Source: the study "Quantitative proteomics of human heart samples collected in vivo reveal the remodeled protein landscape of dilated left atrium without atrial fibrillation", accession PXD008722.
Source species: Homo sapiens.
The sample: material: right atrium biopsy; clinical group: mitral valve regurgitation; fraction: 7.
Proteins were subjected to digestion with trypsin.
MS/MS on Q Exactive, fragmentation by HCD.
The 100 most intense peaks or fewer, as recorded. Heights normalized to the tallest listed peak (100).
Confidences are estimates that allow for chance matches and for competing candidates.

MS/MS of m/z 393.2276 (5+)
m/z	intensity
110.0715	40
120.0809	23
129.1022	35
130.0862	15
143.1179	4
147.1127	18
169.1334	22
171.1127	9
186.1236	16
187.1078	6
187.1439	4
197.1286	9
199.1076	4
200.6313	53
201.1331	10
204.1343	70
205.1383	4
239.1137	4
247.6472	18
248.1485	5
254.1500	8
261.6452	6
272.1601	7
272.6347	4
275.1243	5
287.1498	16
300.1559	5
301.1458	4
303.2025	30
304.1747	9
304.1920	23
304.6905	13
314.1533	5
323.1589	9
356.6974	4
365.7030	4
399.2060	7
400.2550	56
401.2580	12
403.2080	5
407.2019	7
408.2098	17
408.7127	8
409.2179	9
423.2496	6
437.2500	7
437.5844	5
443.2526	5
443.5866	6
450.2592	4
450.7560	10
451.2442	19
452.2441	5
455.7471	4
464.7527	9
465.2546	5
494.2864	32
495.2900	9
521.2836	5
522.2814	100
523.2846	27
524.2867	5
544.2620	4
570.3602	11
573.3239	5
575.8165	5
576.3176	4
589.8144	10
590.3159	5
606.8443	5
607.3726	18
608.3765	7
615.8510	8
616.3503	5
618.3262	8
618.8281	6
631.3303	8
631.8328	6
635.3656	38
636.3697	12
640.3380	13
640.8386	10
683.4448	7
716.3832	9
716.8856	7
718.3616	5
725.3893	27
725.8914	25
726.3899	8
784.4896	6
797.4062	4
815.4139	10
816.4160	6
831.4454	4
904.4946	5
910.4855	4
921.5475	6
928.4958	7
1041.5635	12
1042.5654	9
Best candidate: FRFALPTAHHTLGLPVGK (99%)
PTMs: none | Molecular formula: C93H144N26O21 | Precursor mass error: +0.9 ppm | Cleavages seen: 15 of 17 | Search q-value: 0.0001
Assignments:
m/z 110.07: imm(H)
m/z 120.08: imm(F)
m/z 129.10: y1-H2O
m/z 130.09: y1-NH3
m/z 143.12: int. LG-CO
m/z 147.11: y1
m/z 169.13: int. PV-CO
m/z 171.11: int. LG
m/z 186.12: y2-H2O
m/z 187.11: y2-NH3
m/z 197.13: int. PV
m/z 199.11: int. PT
m/z 200.63: y4 2+
m/z 201.13: y4 2+ isotope
m/z 204.13: y2
m/z 205.14: y2 isotope
m/z 239.11: int. HT
m/z 254.15: int. PVG
m/z 261.65: b4 2+
m/z 272.16: int. TLG
m/z 275.12: int. HH
m/z 287.15: b2-NH3
m/z 303.20: y3
m/z 304.17: b2
m/z 400.26: y4
m/z 401.26: y4 isotope
m/z 407.20: int. PTAH
m/z 409.22: int. HTLG
m/z 423.25: a3
m/z 443.25: y13 3+
m/z 443.59: y13 3+ isotope
m/z 451.24: b3
m/z 452.24: b3 isotope
m/z 494.29: a4
m/z 495.29: a4 isotope
m/z 521.28: b9 2+
m/z 522.28: b4
m/z 523.28: b4 isotope
m/z 524.29: b4 2nd isotope
m/z 544.26: int. PTAHH
m/z 570.36: y6
m/z 589.81: b10 2+
m/z 590.32: b10 2+ isotope
m/z 606.84: y12-H2O 2+
m/z 607.37: a5
m/z 608.38: a5 isotope
m/z 615.85: y12 2+
m/z 616.35: y12 2+ isotope
m/z 631.33: b11-H2O 2+
m/z 631.83: b11-H2O 2+ isotope
m/z 635.37: b5
m/z 636.37: b5 isotope
m/z 640.34: b11 2+
m/z 640.84: b11 2+ isotope
m/z 683.44: y7
m/z 716.38: b13-H2O 2+
m/z 716.89: b13-H2O 2+ isotope
m/z 725.39: b13 2+
m/z 725.89: b13 2+ isotope
m/z 726.39: b13 2+ 2nd isotope
m/z 784.49: y8
m/z 904.49: b8
m/z 921.55: y9
m/z 1041.56: b9
m/z 1042.57: b9 isotope